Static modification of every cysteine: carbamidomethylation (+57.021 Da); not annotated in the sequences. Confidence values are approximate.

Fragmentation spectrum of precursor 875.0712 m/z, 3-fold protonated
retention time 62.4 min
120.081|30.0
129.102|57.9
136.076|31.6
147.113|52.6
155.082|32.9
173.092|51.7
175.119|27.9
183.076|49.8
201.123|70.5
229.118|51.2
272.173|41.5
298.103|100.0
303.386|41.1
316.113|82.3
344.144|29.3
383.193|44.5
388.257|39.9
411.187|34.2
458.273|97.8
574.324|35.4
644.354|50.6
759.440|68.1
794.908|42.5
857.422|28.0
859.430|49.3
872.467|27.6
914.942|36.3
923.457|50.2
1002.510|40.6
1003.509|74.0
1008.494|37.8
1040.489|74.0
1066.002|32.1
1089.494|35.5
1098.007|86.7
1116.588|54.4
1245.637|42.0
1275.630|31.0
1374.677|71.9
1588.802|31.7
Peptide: EADLDSM[Oxidation]QETIEELEDGKADLQK (confidence 0.99)
Modified residues: oxidation on M7
Elemental formula: C107H175N27O47S
Precursor mass error: +2.4 ppm
Share of listed intensity explained: 73%
Backbone bonds with an ion: 14 of 22
Observed mass: 2622.192 Da
Specificity: one end was not made by the enzyme
Labelled peaks:
| m/z | ion |
|---|---|
| 129.102 | y1-H2O |
| 147.113 | y1 |
| 173.092 | a2 |
| 183.076 | b2-H2O |
| 201.123 | internal-DL-CO |
| 229.118 | internal-DL |
| 298.103 | b3-H2O |
| 316.113 | b3 |
| 344.144 | internal-DLD |
| 388.257 | y3 |
| 411.187 | b4-H2O |
| 574.324 | y5 |
| 759.440 | y7 |
| 794.908 | y14^2 |
| 859.430 | y15^2 |
| 914.942 | y16-NH3^2 |
| 923.457 | y16^2 |
| 1003.509 | y9 |
| 1008.494 | y18-CH4SO^2 |
| 1040.489 | y18^2 |
| 1066.002 | y19-CH4SO^2 |
| 1089.494 | y19-NH3^2 |
| 1098.007 | y19^2 |
| 1116.588 | y10 |
| 1245.637 | y11 |
| 1374.677 | y12 |
| 1588.802 | y14 |

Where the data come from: Cleavage enzyme: trypsin. The spectra were recorded with HCD fragmentation.